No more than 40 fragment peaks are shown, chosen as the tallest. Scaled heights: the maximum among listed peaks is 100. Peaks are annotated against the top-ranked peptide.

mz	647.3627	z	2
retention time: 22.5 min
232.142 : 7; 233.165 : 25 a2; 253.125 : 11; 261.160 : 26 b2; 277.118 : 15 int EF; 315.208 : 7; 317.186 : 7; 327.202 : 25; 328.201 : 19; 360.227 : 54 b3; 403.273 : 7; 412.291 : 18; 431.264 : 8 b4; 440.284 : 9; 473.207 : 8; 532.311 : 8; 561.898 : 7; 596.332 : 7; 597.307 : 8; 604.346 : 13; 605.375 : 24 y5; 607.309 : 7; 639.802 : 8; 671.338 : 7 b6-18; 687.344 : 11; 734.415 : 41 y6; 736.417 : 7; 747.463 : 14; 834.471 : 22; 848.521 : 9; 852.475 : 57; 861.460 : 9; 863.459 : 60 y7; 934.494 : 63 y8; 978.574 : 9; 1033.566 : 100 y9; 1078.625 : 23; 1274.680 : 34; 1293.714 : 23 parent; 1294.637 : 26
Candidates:
  FIVAEEFVAIR | firm, 99%
Mods: none | Molecular formula: C62H96N14O16 | Calculated mass: 1292.7129 Da | Precursor mass error: -1.6 ppm | Matched intensity: 53% | Backbone bonds with an ion: 5 of 10 | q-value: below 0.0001 | Species: Akkermansia muciniphila

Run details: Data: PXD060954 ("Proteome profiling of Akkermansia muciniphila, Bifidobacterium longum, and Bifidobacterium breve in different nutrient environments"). The sample comes from Akkermansia muciniphila ATCC BAA-835. Sample details: strain: ATCC BAA-835; treatment: monoculture; medium: BHI base medium; material: cell pellet; time: 24 h. Cleaved with trypsin. MS instrument: timsTOF Pro.